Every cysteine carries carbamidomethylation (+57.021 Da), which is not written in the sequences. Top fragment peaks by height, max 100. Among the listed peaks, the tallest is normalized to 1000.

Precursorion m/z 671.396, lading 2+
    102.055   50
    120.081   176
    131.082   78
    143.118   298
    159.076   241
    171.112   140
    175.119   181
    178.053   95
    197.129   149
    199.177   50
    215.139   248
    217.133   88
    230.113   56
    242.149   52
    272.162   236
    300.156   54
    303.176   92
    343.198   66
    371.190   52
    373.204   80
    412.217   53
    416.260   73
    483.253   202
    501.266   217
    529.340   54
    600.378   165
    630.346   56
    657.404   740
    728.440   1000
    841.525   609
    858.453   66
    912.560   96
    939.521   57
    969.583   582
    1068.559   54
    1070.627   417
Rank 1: SALTGAIAGALLGAR [secure]
Molecular formula: C58H104N18O18 | Calculated mass: 1340.7776 Da | Matched intensity: 88% | Backbone bonds with an ion: 12 of 14 | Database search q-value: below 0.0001 | Species: Amycolatopsis mediterranei | Precursor neutral mass: 1340.777 Da
Assignments: [(728.440, "y8"), (657.404, "y7"), (841.525, "y9"), (969.583, "y11"), (1070.627, "y12"), (143.118, "internal LG-CO"), (215.139, "internal LT"), (159.076, "b2"), (272.162, "b3"), (501.266, "b6"), (483.253, "b6-H2O"), (175.119, "y1"), (600.378, "y6"), (197.129, "internal LT-H2O"), (171.112, "internal LG"), (912.560, "y10"), (303.176, "y3"), (373.204, "b4"), (131.082, "a2"), (416.260, "y4"), (343.198, "internal ALTG"), (230.113, "internal TGA"), (529.340, "y5"), (412.217, "b5-H2O"), (242.149, "internal GAI")]

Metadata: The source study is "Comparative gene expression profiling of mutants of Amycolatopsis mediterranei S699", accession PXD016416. Species sampled: Amycolatopsis mediterranei S699. Recorded for this sample: material: cells. Digested with trypsin. The peptides were measured on Q Exactive.